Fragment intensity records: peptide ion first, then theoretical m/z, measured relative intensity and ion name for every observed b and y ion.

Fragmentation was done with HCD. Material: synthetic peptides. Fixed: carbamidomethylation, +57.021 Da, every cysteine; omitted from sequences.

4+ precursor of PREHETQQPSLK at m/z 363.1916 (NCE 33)
147.113  100 <y1>
222.644  21 <y4 2+>
254.161  14 <b2>
260.197  39 <y2>
260.635  48 <b4 2+>
325.156  84 <b5 2+>
347.229  56 <y3>
375.680  72 <b6 2+>
383.204  14 <b3>
401.227  6 <y7 2+>
439.709  33 <b7 2+>
444.282  52 <y4>
520.263  94 <b4>
649.305  38 <b5>
750.353  15 <b6>

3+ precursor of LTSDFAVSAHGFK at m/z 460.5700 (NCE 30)
147.113  42 <y1>
215.139  24 <b2>
351.203  24 <y3>
373.203  5 <y7 2+>
408.722  6 <y8 2+>
482.256  17 <y9 2+>
488.262  29 <y4>
559.299  5 <y5>
583.285  19 <y11 2+>
633.809  40 <y12 2+>
646.331  100 <y6>
745.399  78 <y7>
816.436  65 <y8>
821.404  4 <b8>
892.441  4 <b9>
963.505  21 <y9>
1078.532  14 <y10>

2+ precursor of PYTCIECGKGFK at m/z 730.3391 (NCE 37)
147.113  48 <y1>
261.123  100 <b2>
294.181  13 <y2>
351.203  42 <y3>
362.171  42 <b3>
479.298  18 <y4>
522.202  18 <b4>
536.319  30 <y5>
696.350  50 <y6>
825.392  51 <y7>
938.476  33 <y8>
1098.507  33 <y9>
1199.555  53 <y10>
1362.618  17 <y11>

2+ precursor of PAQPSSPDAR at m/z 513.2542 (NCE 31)
169.097  17 <b2>
175.119  5 <y1>
246.156  24 <y2>
297.156  51 <b3>
361.183  2 <y3>
365.180  5 <y7 2+>
394.208  2 <b4>
429.209  2 <y8 2+>
458.236  11 <y4>
545.268  4 <y5>
632.300  7 <y6>
729.353  100 <y7>
780.352  4 <b8>
857.411  9 <y8>
928.448  9 <y9>

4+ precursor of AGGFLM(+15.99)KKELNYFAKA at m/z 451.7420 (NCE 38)
129.066  34 <b2>
186.087  9 <b3>
218.150  100 <y2>
289.187  70 <y3>
333.156  8 <b4>
357.184  5 <y6 2+>
436.255  49 <y4>
446.240  7 <b5>
489.758  5 <b9 2+>
546.299  8 <b10 2+>
578.308  9 <y15 3+>
599.319  19 <y5>
606.343  6 <y10 2+>
679.860  4 <y11 2+>
713.362  8 <y6>
826.446  7 <y7>
955.488  8 <y8>
978.508  4 <b9>
1083.583  6 <y9>

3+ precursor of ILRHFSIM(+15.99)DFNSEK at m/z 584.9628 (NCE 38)
147.113  62 <y1>
227.175  10 <b2>
260.671  18 <b4 2+>
276.155  17 <y2>
334.206  41 <b5 2+>
363.187  45 <y3>
377.722  100 <b6 2+>
383.277  68 <b3>
434.264  16 <b7 2+>
477.230  39 <y4>
507.781  8 <b8 2+>
520.335  100 <b4>
565.295  38 <b9 2+>
617.276  2 <y10 2+>
624.299  52 <y5>
638.829  2 <b10 2+>
667.404  25 <b5>
739.326  51 <y6>
754.436  64 <b6>
763.856  3 <y12 2+>
820.398  3 <y13 2+>
867.520  16 <b7>
886.361  28 <y7>
999.445  5 <y8>
1086.477  5 <y9>
1129.582  6 <b9>

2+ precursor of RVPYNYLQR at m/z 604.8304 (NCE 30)
175.119  67 <y1>
256.177  36 <b2>
315.672  2 <b5 2+>
397.203  4 <b6 2+>
453.745  2 <b7 2+>
477.246  26 <y7 2+>
516.293  4 <b4>
526.780  3 <y8 2+>
579.325  10 <y4>
630.336  26 <b5>
693.368  4 <y5>
793.399  36 <b6>
856.431  8 <y6>
906.483  34 <b7>
953.484  100 <y7>
1034.542  44 <b8>
1052.552  47 <y8>